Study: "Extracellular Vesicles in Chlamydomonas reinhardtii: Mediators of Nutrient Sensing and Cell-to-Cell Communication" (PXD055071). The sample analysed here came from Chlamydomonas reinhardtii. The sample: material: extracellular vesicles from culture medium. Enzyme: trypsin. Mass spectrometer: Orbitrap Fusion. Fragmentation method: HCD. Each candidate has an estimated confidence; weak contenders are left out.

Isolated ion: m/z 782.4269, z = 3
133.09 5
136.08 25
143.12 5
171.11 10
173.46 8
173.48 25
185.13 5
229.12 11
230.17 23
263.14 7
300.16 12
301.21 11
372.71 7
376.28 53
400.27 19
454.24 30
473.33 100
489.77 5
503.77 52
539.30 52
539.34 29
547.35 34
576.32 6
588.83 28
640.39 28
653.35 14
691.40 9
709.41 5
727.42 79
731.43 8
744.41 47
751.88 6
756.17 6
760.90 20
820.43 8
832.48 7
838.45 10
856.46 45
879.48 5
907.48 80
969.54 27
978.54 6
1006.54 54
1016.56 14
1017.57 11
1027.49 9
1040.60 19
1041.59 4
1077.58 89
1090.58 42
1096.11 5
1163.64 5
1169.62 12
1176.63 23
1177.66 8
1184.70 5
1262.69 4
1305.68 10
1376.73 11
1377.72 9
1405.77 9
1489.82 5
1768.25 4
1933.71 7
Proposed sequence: [TMT6plex]-LSQGEYVAVEALESTYK[TMT6plex]
Probability: 0.99
Precursor error: +0.9 ppm
Intensity explained: 53%
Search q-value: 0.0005
Protein: Long-chain-fatty-acid--CoA ligase (CHLRE_13g566650v5, A0A2K3CZB0)
Residues: 527-543
Organism: Chlamydomonas reinhardtii
Peak labels: [(136.08, "imm Y"), (143.12, "internal VA-CO"), (171.11, "internal VA"), (185.13, "internal AL"), (229.12, "internal VE"), (230.17, "whole tag"), (263.14, "internal YV"), (300.16, "internal AVE"), (376.28, "y1+"), (539.34, "y2+"), (640.39, "y3+"), (709.41, "y4-H2O+"), (727.42, "y4+"), (744.41, "b5+"), (838.45, "y5-H2O+"), (856.46, "y5+"), (879.48, "a6+"), (907.48, "b6+"), (969.54, "y6+"), (1006.54, "b7+"), (1077.58, "b8+"), (1169.62, "y8+"), (1176.63, "b9+"), (1305.68, "b10+"), (1376.73, "b11+"), (1489.82, "b12+")]
Probable co-eluting peptide: [TMT6plex]-AVFPSPFDPK[TMT6plex]/2 at m/z 781.95, with b2+ 400.27, y2+ 473.33, b3+ 547.35, b5+ 731.43, y5+ 832.48, b8+ 1090.58, y9+ 1262.69